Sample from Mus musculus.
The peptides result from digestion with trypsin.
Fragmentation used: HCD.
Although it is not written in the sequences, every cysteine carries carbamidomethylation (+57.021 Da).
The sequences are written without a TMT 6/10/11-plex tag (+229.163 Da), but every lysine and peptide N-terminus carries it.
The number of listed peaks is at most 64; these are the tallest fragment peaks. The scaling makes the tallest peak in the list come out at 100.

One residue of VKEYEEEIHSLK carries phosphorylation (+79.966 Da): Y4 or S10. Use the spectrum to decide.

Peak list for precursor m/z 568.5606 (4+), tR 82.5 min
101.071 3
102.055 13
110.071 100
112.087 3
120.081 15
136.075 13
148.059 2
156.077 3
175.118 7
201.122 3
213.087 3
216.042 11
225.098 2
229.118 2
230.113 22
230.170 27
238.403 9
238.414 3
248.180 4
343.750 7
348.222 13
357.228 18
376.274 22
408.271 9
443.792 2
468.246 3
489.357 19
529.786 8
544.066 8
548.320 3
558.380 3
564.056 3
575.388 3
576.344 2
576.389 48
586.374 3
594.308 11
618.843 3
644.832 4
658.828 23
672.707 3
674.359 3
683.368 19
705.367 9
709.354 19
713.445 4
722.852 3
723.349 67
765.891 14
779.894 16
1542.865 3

Y4 is the site: VKEY(ph)EEEIHSLK. The site that agrees with y3 at 576.389, b6^2+ at 658.828 and b7^2+ at 723.349 is Y4 and not S10.

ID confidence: 99%
Identified fragments: 102.055 immonium E; 110.071 immonium H; 136.075 immonium Y; 201.122 int. SL; 216.042 immonium Y(ph); 225.098 int. HS; 230.170 tag ion; 343.750 b2^2+; 348.222 y4-H2O^2+; 357.228 y4^2+; 376.274 y1; 408.271 b3^2+; 489.357 y2; 529.786 b4^2+; 544.066 parent-H3PO4^4+; 558.380 y3-H2O; 564.056 parent-H2O^4+; 576.389 y3; 594.308 b5^2+; 658.828 b6^2+; 713.445 y4; 723.349 b7^2+; 779.894 b8^2+